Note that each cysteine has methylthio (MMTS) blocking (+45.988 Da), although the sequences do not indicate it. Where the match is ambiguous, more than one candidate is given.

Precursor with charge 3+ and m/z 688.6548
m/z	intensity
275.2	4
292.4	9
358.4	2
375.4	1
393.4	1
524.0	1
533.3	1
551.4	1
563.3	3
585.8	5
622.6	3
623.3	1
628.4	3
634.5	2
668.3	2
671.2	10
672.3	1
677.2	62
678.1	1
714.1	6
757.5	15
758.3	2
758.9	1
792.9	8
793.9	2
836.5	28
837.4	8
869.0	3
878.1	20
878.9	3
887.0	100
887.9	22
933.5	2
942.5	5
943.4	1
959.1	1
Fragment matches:
  275.2 b2-NH3
  292.4 b2
  563.3 y10 2+
  677.2 b7-H2O or y12-NH3 2+
  714.1 y13 2+
  757.5 y14 2+
  792.9 y15 2+
  836.5 y16 2+
  878.1 y17-H2O 2+
  887.0 y17 2+
Peptide matches: {"YQTSASGDESSSLKDYVAR": "probable"}
Theoretical neutral mass: 2062.9443 Da | Bonds covered: 6 of 18 | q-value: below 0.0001 | Taxon: Bemisia tabaci | Order taken from the database: Y1-Q2, G7-E9, S10-R19

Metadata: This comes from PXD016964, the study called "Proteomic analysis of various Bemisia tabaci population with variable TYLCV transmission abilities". The sample material stems from Bemisia tabaci. Adults ground in liquid nitrogen, TCA-acetone precipitation, urea solubilisation, DTT reduction, MMTS blocking, trypsin digestion, SPE desalting; nanoLC C18 on LTQ Orbitrap Velos, top-10 DDA, triplicate injections with blanks. Sample details: material: whole adult insects; medium: cotton seedlings. Cleaved with trypsin. Measured on LTQ Orbitrap Velos. The fragment scans are low resolution (about ±0.5 m/z).